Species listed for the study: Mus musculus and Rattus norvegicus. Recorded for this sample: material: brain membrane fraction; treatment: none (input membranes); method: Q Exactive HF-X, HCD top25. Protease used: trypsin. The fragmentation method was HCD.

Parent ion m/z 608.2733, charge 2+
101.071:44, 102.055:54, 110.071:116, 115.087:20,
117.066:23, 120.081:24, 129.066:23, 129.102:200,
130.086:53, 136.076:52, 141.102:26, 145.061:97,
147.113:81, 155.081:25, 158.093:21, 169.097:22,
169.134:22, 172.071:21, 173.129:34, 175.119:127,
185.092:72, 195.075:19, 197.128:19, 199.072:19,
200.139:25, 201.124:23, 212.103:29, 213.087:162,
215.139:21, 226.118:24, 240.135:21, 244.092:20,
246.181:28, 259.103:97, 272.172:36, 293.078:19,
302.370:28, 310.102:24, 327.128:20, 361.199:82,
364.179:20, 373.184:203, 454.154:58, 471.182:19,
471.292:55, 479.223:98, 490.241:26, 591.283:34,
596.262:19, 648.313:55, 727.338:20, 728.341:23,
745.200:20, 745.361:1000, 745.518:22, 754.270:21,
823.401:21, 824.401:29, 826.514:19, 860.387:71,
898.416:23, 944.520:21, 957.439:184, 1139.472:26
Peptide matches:
1. SGNPDPGTEWR, secure, 99%
Mass error: +0.4 ppm; Intensity explained: 66%; Bond coverage: 9 of 10; Residues the ladder does not order: S1-G2
Peak identities: 102.055 (imm. E), 117.066 (a2), 145.061 (b2), 155.081 (int. PG), 158.093 (y1-NH3), 172.071 (int. GN), 175.119 (y1), 185.092 (int. PD-CO), 212.103 (int. NP), 213.087 (int. PD), 259.103 (b3), 327.128 (int. NPD), 361.199 (y2), 364.179 (y6-H2O^2+), 373.184 (y6^2+), 454.154 (b5-NH3), 471.182 (b5), 479.223 (y8^2+), 490.241 (y3), 591.283 (y4), 648.313 (y5), 728.341 (y6-NH3), 745.361 (y6), 860.387 (y7), 957.439 (y8)